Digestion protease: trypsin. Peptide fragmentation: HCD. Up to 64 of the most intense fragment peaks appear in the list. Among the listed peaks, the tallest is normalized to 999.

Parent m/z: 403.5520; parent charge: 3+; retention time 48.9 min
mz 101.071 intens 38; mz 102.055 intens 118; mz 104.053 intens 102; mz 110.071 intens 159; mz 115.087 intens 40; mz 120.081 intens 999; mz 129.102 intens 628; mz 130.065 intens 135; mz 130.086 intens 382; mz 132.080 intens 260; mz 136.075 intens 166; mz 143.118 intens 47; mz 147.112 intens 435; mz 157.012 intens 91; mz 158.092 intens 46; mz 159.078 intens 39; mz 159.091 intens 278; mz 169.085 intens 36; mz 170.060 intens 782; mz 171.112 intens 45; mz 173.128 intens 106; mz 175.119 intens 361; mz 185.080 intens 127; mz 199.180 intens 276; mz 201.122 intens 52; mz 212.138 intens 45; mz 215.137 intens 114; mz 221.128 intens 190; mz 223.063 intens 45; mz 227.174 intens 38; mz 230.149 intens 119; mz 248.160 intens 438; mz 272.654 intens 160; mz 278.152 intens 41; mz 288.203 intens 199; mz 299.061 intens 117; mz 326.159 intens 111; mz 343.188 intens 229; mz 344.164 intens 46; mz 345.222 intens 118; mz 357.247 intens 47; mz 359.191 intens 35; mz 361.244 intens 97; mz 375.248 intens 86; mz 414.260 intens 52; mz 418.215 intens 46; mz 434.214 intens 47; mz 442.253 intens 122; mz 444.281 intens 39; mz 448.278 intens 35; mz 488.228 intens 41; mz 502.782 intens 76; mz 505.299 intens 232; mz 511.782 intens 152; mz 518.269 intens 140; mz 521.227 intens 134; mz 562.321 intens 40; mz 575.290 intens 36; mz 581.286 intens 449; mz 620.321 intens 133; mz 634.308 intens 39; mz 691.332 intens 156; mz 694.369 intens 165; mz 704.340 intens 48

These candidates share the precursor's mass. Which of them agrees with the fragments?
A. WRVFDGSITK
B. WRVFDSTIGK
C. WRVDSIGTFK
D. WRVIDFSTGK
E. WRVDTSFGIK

Best fit: A

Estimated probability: 99%
Peak assignments: [(120.081, "Imm-F"), (129.102, "y1-H2O+"), (248.160, "y2+"), (147.112, "y1+"), (130.086, "y1-NH3+"), (159.091, "Imm-W"), (505.299, "y5+"), (343.188, "b2+"), (511.782, "y9++"), (518.269, "int(RVFD)"), (620.321, "y6+"), (442.253, "b3+"), (230.149, "y2-H2O+"), (326.159, "b2-NH3+"), (361.244, "y3+"), (502.782, "y9-H2O++"), (414.260, "a3+"), (704.340, "b5+"), (344.164, "b5-NH3++"), (359.191, "int(GSIT)"), (448.278, "y4+")]